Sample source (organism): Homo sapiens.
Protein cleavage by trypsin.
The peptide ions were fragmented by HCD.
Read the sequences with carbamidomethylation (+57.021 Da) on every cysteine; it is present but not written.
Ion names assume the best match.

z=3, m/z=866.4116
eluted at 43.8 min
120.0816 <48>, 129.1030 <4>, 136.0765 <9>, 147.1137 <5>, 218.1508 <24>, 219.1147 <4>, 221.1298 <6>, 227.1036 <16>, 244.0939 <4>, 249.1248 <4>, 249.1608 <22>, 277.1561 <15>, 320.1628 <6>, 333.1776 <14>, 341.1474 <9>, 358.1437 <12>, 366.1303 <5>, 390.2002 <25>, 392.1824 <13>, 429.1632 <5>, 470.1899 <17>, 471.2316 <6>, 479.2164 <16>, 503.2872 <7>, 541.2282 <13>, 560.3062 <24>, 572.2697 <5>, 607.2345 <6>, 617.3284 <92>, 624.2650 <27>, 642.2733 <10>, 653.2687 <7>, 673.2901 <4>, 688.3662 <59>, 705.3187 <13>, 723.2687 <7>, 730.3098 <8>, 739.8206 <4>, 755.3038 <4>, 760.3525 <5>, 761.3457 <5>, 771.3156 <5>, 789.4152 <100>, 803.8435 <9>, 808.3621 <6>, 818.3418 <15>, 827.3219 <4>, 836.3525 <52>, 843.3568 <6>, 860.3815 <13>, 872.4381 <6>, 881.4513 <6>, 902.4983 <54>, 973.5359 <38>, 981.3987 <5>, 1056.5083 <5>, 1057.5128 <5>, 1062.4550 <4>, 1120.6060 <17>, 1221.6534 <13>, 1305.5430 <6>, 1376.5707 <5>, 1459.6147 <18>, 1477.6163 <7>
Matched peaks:
imm(F) 120.0816
y1-18 129.1030
imm(Y) 136.0765
y1 147.1137
y2 218.1508
int FA 219.1147
int TF-28 221.1298
int PE 227.1036
int EN 244.0939
int TF 249.1248
a2 249.1608
b2 277.1561
int ATF 320.1628
y3 333.1776
int PEN 341.1474
int PEM 358.1437
int YDS 366.1303
y4 390.2002
b3 392.1824
int DSPE 429.1632
int PENE 470.1899
b4 479.2164
y5 503.2872
int PENEA 541.2282
y6 560.3062
y7 617.3284
int PENEAT 642.2733
y8 688.3662
b6 705.3187
y9 789.4152
a7 808.3621
b7-18 818.3418
b7 836.3525
y18-18(2+) 872.4381
y10 902.4983
y11 973.5359
b9 1062.4550
y12 1120.6060
y13 1221.6534
b11 1305.5430
b12 1376.5707
b13-18 1459.6147
b13 1477.6163
Possible sequences:
#1 IYDSPEMPENEATFAITAGGIGDAK | high
Elemental formula: C113H173N27O41S
Monoisotopic mass: 2596.2003 Da
Error: +4.9 ppm
Order taken from the database: I1-Y2, P5-E6, P8-E9, N10-E11